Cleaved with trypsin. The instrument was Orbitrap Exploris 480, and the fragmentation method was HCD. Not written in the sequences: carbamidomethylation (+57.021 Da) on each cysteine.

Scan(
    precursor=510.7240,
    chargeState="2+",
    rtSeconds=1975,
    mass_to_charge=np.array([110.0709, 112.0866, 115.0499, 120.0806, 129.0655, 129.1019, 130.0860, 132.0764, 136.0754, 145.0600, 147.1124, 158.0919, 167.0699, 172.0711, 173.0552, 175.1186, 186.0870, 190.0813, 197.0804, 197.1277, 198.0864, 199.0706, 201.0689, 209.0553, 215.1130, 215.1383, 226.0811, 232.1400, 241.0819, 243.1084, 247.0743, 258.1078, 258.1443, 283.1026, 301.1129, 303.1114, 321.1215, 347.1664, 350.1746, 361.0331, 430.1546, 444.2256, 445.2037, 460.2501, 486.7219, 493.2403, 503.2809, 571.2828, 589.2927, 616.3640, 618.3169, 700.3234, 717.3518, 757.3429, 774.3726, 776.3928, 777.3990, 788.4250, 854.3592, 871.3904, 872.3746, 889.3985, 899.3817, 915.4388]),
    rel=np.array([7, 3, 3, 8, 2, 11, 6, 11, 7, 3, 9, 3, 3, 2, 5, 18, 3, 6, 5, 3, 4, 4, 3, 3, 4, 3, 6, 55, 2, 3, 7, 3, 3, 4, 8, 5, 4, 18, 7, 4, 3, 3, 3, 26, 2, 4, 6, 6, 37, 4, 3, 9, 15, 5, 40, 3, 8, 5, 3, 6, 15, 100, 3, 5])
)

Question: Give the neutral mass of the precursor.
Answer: 1019.433 Da = 2 × (m/z − 1.00728).

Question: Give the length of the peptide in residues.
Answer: Peptide length = 9 residues.

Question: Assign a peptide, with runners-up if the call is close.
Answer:
#1 MN[+0.9840]GQELDGR (firm)

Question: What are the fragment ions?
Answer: 112.0866 R-NH3 immonium; 145.0600 int. N[+0.9840]G-CO; 158.0919 y1-NH3; 173.0552 int. N[+0.9840]G; 175.1186 y1; 186.0870 int. GQ; 215.1130 y2-NH3; 232.1400 y2; 247.0743 b2; 258.1078 int. QE; 301.1129 int. N[+0.9840]GQ; 347.1664 y3; 350.1746 y6-H2O(2+); 430.1546 int. N[+0.9840]GQE; 445.2037 y8(2+); 460.2501 y4; 571.2828 y5-H2O; 589.2927 y5; 700.3234 y6-NH3; 717.3518 y6; 757.3429 y7-NH3; 774.3726 y7; 871.3904 y8-H2O; 872.3746 y8-NH3; 889.3985 y8